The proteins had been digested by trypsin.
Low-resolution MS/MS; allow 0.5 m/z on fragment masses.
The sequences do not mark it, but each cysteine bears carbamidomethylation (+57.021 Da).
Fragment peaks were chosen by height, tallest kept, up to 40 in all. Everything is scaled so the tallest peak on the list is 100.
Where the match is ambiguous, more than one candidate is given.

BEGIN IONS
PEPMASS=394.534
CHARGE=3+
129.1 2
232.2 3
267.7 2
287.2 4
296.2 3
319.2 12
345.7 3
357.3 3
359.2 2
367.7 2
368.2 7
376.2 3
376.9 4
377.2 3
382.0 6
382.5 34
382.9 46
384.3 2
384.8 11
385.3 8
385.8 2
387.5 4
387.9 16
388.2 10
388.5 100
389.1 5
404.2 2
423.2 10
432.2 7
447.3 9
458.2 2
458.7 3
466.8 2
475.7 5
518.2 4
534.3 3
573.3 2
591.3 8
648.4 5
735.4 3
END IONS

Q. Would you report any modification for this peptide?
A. No, there is none to report.

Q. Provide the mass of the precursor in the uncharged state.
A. In daltons, 1180.580, from (m/z − 1.00728) × 3.

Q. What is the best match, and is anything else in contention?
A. KVESFGSQSGR
Reliability: 99%

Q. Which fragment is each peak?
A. 232.2 = y2, 319.2 = y3, 447.3 = y4, 534.3 = y5, 267.7 = y5++, 357.3 = b3, 648.4 = b6, 735.4 = b7, 368.2 = b7++, 432.2 = b8++, 475.7 = b9++, 423.2 = b8-H2O++, 591.3 = y6 or b5, 388.5 = precursor-H2O+++

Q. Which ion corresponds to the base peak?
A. m/z 388.5: precursor-H2O+++, the whole peptide after loss of water.

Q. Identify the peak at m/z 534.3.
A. m/z 534.3 is due to y5, that is, the last 5 residues (SQSGR), charge 1+.